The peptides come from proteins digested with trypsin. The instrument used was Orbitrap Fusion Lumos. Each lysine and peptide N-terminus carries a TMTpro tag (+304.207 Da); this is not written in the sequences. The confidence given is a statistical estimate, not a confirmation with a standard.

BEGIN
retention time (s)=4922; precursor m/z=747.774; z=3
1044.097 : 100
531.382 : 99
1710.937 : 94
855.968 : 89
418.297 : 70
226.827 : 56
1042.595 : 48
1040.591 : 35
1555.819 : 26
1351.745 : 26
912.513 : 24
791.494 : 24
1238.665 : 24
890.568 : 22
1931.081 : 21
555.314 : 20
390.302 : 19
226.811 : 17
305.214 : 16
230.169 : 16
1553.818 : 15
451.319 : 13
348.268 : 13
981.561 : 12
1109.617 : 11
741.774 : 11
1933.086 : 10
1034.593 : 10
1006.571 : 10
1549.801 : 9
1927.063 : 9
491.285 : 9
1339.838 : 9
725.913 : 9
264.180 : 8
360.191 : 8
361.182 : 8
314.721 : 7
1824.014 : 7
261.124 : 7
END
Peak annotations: 261.124 -> int(PY), 305.214 -> whole tag, 360.191 -> int(PYV), 361.182 -> y3, 390.302 -> a1, 418.297 -> b1, 491.285 -> y6^2, 531.382 -> b2, 555.314 -> y7^2, 725.913 -> y10^2, 741.774 -> parent-H2O^3, 791.494 -> b4, 855.968 -> y12^2, 890.568 -> b5, 912.513 -> y13^2, 981.561 -> y6, 1109.617 -> y7, 1238.665 -> y8, 1351.745 -> y9, 1710.937 -> y12, 1824.014 -> y13
Best match: LIPYVIEQTSKGER, high, 99%
Calculated monoisotopic mass: 2240.3026 Da; Bond coverage: 8 of 13; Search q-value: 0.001; Protein's organism: Bdellovibrio bacteriovorus; Precursor neutral mass: 2240.300 Da; Termini: one end was not made by the enzyme